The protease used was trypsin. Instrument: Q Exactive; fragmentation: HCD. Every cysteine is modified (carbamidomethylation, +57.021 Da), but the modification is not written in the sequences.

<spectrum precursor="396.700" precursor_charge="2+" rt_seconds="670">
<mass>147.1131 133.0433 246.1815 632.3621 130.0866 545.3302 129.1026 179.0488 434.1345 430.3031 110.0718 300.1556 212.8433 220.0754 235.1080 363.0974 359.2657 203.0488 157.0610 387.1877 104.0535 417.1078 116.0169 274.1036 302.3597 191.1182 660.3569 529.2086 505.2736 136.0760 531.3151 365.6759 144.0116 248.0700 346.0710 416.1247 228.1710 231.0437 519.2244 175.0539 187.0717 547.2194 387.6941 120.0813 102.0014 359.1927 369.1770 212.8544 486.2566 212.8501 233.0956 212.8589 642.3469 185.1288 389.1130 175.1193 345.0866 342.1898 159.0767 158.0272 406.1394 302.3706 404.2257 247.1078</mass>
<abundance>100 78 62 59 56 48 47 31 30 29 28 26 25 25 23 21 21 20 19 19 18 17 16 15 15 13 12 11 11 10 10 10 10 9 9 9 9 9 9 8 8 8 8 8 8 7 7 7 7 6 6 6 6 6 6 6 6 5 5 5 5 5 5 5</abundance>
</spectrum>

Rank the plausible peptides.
{"CSDALVK": "99%"}

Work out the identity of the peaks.
y1-H2O at 129.1026, y1-NH3 at 130.0866, a1 at 133.0433, y1 at 147.1131, internal-DA-CO at 159.0767, internal-AL at 185.1288, internal-DA at 187.0717, a2 at 220.0754, y2-H2O at 228.1710, y2 at 246.1815, b2 at 248.0700, internal-SDA at 274.1036, internal-DAL at 300.1556, b3-H2O at 345.0866, y3 at 359.2657, b3 at 363.0974, internal-SDAL at 387.1877, prec-H2O++ at 387.6941, a4 at 406.1394, b4-H2O at 416.1247, y4 at 430.3031, b4 at 434.1345, a5 at 519.2244, b5-H2O at 529.2086, y5 at 545.3302, b5 at 547.2194, y6 at 632.3621